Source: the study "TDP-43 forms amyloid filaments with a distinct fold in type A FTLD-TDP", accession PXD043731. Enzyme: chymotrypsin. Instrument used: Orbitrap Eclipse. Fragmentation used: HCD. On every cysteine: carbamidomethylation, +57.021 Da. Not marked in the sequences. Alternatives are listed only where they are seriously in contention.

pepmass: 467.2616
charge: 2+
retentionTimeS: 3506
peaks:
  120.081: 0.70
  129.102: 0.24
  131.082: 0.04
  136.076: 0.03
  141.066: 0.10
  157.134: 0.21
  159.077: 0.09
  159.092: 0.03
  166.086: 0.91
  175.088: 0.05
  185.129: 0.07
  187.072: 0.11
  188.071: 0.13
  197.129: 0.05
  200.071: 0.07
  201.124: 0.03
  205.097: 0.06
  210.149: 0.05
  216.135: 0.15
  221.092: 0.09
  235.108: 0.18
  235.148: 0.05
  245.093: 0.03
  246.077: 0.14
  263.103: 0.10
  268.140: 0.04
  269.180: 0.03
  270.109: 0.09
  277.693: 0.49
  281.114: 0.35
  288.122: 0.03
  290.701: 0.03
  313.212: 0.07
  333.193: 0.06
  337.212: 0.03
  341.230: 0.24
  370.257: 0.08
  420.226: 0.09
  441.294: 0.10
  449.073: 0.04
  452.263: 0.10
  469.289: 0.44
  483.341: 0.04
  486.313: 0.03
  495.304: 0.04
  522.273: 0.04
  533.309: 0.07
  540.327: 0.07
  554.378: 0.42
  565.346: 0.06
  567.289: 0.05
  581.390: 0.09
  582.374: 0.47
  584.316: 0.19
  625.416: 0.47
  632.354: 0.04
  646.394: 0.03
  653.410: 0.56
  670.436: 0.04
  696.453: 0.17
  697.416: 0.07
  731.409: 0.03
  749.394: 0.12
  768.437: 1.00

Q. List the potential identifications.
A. ALRQIADF
Probability: 0.99
Also possible: none

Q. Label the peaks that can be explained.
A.
| m/z | ion |
|---|---|
| 768.437 | b7 |
| 166.086 | y1 |
| 120.081 | imm(F) |
| 653.410 | b6 |
| 625.416 | a6 |
| 582.374 | b5 |
| 469.289 | b4 |
| 554.378 | a5 |
| 281.114 | y2 |
| 341.230 | b3 |
| 157.134 | a2 |
| 749.394 | y6 |
| 187.072 | int. AD |
| 263.103 | y2-H2O |
| 441.294 | a4 |
| 452.263 | b4-NH3 |
| 159.077 | int. AD-CO |
| 185.129 | b2 |
| 565.346 | b5-NH3 |
| 235.148 | b4^2+ |

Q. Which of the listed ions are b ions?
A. b2, b3, b4, b5, b6 and b7.